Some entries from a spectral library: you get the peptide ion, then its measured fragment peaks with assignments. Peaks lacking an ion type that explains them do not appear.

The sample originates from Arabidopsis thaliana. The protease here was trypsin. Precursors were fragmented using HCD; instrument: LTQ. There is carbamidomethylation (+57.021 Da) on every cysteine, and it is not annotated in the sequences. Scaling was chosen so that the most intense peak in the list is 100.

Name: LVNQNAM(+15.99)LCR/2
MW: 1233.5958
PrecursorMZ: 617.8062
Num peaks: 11
175.119 89 y1
185.165 100 a2
213.160 35 b2
335.149 21 y2
448.234 17 y3
595.271 14 y4
666.309 24 y5
716.350 19 y6-CH4SO
780.350 33 y6
958.452 30 y8-CH4SO
1022.457 34 y8
Conf.: 99%

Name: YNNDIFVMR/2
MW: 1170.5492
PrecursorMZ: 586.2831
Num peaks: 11
120.081 50 F immonium
136.076 100 Y immonium
175.119 43 y1
261.087 10 b2-NH3
278.113 16 b2
306.159 10 y2
405.227 10 y3
552.296 30 y4
665.380 18 y5
780.403 10 y6
894.449 20 y7
Conf.: 99%

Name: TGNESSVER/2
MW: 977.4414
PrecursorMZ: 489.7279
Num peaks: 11
131.081 17 a2
158.092 15 y1-NH3
159.076 35 b2
175.119 100 y1
273.117 17 b3
304.160 11 y2
577.292 58 y5
706.335 29 y6
820.377 18 y7
860.373 10 y8-NH3
877.400 13 y8
Conf.: 99%